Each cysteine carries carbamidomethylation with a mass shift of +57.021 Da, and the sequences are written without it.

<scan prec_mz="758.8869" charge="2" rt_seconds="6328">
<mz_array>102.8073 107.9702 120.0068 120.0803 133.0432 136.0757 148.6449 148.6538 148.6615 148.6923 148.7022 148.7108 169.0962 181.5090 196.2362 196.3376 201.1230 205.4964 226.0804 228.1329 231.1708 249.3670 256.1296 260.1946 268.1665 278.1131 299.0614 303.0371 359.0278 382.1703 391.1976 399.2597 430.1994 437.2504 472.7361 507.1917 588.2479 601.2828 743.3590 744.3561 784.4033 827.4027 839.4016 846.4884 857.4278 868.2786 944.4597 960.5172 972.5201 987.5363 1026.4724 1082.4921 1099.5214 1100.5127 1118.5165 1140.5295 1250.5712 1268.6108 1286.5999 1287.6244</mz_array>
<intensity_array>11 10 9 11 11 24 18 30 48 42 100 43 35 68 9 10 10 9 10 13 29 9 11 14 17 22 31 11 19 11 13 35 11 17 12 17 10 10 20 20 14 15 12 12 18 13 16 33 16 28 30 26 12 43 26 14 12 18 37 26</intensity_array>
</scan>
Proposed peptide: GLGQECVLSSSPAVL (weak)
Annotated peaks: 133.0432 imm(C(cam)), 228.1329 b3, 231.1708 y2, 399.2597 y4, 839.4016 b8-H2O, 857.4278 b8, 944.4597 b9, 1100.5127 b11-H2O, 1118.5165 b11, 1268.6108 b13-H2O, 1286.5999 b13

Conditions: The sample material stems from Homo sapiens. The sample: strain: HEK293T; material: cells; genotype: overexpression of FLAG-tagged LARS; extract: anti-FLAG affinity purification, in-gel digest of LARS band. Digested with trypsin. Spectra from Orbitrap Eclipse.